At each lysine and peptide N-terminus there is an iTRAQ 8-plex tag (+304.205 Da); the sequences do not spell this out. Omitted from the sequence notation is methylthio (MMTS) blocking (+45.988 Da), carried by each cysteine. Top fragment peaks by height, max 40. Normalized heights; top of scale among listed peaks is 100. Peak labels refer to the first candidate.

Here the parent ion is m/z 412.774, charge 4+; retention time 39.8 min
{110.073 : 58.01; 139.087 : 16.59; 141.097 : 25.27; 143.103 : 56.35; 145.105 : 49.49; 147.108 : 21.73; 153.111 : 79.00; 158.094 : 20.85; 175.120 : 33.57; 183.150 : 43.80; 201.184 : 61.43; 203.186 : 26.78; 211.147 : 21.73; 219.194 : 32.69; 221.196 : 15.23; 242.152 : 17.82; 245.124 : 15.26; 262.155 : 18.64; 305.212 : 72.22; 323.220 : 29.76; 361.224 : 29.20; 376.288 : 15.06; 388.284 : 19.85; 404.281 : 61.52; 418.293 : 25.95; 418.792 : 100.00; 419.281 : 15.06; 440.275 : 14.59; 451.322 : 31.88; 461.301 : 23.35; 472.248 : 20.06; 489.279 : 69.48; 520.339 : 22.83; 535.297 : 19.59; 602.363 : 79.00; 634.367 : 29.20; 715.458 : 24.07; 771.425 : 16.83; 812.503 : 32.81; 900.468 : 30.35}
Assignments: 175.120 is y1 +R, 262.155 is y2 +S, 361.224 is y3 +V, 489.279 is y4 +Q, 602.363 is y5 +L, 715.458 is y6 +L, 812.503 is y7 +P, 404.281 is b1 +V, 418.792 is b2^2 +K, 158.094 is y1-17, 245.124 is y2-17, 472.248 is y4-17, 376.288 is a1, 305.212 is tag ion
Candidates, best first:
#1 VKPLLQVSR [99%]
PTMs: only the fixed ones; Chemical formula: C61[13C]14H134N20[15N]2O18; Theoretical neutral mass: 1647.0657 Da; Share of listed intensity explained: 42%; Source protein: Myosin-9 (MYH9, P35579); Location: 834-842; Organism: Homo sapiens; Precursor neutral mass: 1647.067 Da; Order taken from the database: none

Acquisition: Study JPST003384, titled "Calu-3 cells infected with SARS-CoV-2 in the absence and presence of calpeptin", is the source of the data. Origin (species): Homo sapiens. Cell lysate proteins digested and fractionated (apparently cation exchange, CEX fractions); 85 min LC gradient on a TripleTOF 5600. Experimental condition: strain: Calu-3; material: cells. The proteins underwent trypsin digestion. Run on TripleTOF 5600.